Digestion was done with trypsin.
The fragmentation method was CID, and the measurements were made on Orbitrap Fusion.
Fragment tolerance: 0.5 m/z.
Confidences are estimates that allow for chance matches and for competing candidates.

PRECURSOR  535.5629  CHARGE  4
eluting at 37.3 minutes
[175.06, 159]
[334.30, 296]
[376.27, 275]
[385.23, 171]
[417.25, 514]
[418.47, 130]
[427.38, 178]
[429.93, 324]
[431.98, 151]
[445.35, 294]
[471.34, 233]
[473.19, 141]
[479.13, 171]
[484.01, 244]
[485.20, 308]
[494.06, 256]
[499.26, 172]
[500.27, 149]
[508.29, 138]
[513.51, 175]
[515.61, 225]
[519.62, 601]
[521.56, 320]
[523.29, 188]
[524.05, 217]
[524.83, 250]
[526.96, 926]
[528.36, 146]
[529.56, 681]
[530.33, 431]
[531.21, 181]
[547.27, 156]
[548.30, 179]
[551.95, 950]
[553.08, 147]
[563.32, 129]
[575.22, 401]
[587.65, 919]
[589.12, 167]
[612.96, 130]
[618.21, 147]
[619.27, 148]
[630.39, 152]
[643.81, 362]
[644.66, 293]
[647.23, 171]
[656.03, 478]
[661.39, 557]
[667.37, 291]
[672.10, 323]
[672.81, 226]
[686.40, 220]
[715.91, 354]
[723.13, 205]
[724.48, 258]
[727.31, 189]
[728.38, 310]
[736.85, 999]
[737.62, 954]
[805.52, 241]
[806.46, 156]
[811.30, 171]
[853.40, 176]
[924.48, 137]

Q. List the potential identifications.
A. [TMT6plex]-GETIK[TMT6plex]DALGEHILER
Confidence in the match: 0.99
Not ruled out: nothing close

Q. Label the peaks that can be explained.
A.
| m/z | ion |
|---|---|
| 736.85 | b10++ |
| 551.95 | b6++ |
| 587.65 | b7++ |
| 519.62 | y9++ |
| 417.25 | y3+ |
| 656.03 | b14+++ |
| 575.22 | b12+++ |
| 643.81 | b8++ |
| 334.30 | y5++ |
| 667.37 | y5+ |
| 484.01 | y8++ |
| 805.52 | b11++ |
| 427.38 | y7++ |
| 853.40 | y7+ |
| 499.26 | b3-H2O+ |
| 175.06 | y1+ |
| 630.39 | b4+ |